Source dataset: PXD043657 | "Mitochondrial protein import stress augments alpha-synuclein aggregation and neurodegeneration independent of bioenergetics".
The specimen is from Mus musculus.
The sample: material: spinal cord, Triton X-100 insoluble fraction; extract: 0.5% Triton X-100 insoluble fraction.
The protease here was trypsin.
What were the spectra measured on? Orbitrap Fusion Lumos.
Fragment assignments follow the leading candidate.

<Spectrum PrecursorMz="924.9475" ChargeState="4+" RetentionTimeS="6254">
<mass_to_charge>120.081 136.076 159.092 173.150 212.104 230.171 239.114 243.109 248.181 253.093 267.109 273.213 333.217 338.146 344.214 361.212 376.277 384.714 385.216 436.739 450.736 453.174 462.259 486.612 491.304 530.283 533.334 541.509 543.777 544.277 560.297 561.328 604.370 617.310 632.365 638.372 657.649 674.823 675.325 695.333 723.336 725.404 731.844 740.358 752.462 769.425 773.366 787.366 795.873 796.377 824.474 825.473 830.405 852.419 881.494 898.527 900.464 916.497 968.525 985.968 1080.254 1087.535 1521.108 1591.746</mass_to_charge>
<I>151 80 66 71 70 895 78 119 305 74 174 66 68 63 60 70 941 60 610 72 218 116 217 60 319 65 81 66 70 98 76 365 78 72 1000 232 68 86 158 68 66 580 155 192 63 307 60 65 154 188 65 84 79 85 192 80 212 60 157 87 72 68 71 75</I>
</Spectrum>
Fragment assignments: y1 +K[TMT6plex] (376.28), y2 +D (491.30), y3 +F (638.37), y4 +S (725.40), y5 +V (824.47), y6 +G (881.49), y7 +S (968.53), b1 +[TMT6plex]-M (361.21), b2 +T (462.26), b3 +V (561.33), b4 +A (632.37), b5 +H (769.43), b5²⁺ (385.22), b6 +M (900.46), b6²⁺ (450.74), b7²⁺ +W (543.78), b8²⁺ +F (617.31), b9²⁺ +D (674.82), b10²⁺ +N (731.84), b11²⁺ +Q (795.87), b12²⁺ +I (852.42), b10-NH3²⁺ (723.34), b11-NH3²⁺ (787.37), a1 (333.22), a3 (533.33), a4 (604.37), int HE-CO (239.11), int NQ (243.11), int HE (267.11), int HEA (338.15), int HEAD (453.17), imm(F) (120.08), imm(W) (159.09), intact tag (230.17), b11²⁺ iso1 (796.38)
Candidate: [TMT6plex]-MTVAHMWFDNQIHEADTTENQSGVSFDK[TMT6plex] (confidence 99%)
PTMs: a TMT 6/10/11-plex tag on the N-terminus and a TMT 6/10/11-plex tag on K28
Precursor error: +5.9 ppm
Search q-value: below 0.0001
Protein: Sodium/potassium-transporting ATPase subunit alpha-1 (Atp1a1, Q8VDN2)
Position in protein: 386-413
Organism: Mus musculus
Neutral mass: 3695.761 Da
Order not fixed by the main ion series: H13-Q21